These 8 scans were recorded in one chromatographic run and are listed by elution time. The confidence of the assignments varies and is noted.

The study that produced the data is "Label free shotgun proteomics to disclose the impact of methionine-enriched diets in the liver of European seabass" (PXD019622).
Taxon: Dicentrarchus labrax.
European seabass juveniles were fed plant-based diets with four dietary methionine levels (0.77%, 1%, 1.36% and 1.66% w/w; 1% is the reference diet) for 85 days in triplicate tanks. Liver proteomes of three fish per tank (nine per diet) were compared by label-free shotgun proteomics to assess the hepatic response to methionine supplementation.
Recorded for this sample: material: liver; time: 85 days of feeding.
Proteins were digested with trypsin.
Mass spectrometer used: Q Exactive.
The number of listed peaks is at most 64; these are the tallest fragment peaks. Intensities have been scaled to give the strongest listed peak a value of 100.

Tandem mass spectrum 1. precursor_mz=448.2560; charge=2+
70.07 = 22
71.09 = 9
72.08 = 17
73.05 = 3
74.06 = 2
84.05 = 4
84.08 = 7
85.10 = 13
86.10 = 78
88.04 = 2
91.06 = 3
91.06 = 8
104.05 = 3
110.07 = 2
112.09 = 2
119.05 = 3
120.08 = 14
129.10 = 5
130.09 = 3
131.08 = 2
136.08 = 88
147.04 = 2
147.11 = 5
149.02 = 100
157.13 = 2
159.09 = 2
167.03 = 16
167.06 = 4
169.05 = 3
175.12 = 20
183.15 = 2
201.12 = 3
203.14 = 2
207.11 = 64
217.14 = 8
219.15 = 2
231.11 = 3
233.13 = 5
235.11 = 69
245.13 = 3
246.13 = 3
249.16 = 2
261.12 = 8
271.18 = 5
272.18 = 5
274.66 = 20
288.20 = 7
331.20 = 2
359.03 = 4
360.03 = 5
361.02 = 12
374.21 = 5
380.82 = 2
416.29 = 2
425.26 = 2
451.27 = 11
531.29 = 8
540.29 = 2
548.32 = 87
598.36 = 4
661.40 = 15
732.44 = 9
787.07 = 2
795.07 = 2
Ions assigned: -
Top candidate: no peptide assigned

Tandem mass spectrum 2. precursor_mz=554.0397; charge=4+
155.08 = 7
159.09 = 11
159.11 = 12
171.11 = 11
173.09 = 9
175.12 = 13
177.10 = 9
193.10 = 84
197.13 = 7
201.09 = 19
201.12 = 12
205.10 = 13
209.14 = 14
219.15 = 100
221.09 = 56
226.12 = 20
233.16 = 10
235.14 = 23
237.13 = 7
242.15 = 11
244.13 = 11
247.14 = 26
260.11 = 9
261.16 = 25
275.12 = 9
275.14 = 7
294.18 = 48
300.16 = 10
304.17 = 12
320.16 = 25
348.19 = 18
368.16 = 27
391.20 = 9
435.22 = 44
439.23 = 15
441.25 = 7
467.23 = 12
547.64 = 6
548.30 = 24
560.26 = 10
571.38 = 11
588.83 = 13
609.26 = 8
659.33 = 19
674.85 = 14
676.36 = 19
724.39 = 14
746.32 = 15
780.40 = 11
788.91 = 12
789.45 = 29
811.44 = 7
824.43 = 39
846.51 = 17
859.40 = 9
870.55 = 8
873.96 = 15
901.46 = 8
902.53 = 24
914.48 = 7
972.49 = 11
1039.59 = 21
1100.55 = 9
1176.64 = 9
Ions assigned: -
Top candidate: unidentified

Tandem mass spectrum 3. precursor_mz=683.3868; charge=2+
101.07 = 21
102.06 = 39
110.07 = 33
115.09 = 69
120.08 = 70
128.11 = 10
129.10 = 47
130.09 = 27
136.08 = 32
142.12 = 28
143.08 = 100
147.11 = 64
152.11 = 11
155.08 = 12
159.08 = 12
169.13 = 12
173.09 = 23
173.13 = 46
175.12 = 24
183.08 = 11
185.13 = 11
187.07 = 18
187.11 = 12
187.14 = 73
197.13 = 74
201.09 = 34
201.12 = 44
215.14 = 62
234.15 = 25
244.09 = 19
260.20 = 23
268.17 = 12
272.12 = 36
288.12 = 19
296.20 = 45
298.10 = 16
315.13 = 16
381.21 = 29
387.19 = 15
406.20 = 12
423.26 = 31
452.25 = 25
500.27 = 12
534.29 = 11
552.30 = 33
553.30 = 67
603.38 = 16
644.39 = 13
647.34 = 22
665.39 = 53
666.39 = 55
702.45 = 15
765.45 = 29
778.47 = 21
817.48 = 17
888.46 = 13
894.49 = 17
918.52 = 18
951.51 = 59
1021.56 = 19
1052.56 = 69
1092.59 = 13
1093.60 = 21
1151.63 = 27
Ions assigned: -
Top candidate: none found
Some peaks fit a peptide that may have been co-isolated: AAEADQIIEYLK, 2+, precursor 682.36. Ions: b2 143.08, y1 147.11, y2 260.20, b3 272.12, y3 423.26, y4 552.30, y5 665.39, y6 778.47, y8 1021.56, y9 1092.59

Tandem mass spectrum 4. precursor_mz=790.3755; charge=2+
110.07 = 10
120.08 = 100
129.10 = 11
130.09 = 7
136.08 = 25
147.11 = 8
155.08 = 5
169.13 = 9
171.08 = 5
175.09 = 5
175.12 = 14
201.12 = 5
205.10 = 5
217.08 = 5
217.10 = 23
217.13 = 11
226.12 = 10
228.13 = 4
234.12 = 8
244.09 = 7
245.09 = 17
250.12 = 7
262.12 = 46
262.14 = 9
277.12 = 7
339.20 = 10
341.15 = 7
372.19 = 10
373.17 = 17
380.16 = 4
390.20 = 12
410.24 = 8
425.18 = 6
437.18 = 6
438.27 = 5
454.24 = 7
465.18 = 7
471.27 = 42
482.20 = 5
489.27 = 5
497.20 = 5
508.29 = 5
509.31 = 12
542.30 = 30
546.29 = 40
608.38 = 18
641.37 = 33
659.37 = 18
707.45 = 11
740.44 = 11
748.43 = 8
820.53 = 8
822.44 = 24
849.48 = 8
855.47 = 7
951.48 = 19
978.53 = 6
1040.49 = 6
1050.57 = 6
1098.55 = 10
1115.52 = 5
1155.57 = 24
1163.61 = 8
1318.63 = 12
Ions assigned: -
Top candidate: unassigned

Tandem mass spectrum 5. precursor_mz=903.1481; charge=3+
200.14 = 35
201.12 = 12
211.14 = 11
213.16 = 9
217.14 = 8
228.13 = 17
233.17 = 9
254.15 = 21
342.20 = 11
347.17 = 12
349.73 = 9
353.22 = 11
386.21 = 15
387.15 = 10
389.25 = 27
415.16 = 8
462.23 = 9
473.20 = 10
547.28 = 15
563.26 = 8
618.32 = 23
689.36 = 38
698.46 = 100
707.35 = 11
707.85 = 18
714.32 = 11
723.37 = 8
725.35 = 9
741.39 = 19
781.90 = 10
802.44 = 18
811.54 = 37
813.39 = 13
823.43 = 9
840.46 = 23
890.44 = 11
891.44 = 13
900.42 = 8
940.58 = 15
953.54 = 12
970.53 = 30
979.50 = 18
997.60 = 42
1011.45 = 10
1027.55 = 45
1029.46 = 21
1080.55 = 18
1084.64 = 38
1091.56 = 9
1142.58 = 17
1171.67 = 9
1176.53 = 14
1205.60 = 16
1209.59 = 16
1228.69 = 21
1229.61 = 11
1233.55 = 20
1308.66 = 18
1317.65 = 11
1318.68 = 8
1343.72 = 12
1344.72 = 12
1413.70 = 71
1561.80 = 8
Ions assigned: -
Top candidate: unassigned

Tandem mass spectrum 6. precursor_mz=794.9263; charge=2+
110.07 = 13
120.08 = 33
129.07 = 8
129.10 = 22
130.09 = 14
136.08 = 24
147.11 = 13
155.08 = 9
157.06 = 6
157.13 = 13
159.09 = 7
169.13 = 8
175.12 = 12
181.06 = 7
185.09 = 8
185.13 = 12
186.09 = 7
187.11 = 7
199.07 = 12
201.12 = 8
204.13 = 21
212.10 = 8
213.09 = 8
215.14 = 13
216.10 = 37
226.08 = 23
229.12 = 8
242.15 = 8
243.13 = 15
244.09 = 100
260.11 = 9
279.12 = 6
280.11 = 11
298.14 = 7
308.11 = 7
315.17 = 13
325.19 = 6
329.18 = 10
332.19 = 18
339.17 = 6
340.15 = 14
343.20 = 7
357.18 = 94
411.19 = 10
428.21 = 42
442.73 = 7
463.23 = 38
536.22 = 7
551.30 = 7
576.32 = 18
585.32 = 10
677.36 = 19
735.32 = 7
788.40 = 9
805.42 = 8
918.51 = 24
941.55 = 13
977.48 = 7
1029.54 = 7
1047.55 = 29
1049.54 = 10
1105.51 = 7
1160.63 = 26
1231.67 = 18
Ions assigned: -
Top candidate: no confident match

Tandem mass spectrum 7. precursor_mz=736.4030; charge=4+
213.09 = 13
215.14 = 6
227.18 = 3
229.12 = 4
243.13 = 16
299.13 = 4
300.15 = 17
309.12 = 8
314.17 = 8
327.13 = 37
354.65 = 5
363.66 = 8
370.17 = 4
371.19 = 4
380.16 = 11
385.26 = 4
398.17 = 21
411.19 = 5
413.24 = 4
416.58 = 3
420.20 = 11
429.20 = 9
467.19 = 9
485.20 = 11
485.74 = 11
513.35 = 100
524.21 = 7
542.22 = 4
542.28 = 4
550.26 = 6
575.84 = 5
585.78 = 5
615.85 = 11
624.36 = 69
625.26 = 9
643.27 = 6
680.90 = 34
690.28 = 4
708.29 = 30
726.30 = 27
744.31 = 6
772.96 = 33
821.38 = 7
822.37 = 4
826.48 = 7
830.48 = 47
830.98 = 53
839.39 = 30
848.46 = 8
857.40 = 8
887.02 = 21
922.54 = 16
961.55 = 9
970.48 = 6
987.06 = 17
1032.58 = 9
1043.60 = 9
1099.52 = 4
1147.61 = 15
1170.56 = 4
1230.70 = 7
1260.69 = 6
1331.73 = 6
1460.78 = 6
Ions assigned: -
Top candidate: no confident match

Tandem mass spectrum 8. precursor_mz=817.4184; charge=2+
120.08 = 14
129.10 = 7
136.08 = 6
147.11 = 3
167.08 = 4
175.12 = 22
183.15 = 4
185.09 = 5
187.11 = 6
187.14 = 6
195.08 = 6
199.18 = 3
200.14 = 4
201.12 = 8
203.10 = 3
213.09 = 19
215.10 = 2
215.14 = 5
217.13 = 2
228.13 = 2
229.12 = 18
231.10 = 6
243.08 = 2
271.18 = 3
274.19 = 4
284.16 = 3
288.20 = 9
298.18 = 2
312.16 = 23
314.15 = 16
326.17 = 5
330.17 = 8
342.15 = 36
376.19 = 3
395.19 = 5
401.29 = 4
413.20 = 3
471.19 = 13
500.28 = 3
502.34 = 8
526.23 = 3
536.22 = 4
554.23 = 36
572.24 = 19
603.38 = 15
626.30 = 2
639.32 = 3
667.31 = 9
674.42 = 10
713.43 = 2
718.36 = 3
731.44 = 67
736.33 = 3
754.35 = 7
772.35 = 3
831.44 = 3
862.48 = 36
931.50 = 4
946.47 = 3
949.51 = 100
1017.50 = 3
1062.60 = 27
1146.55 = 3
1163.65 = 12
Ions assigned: -
Top candidate: no peptide assigned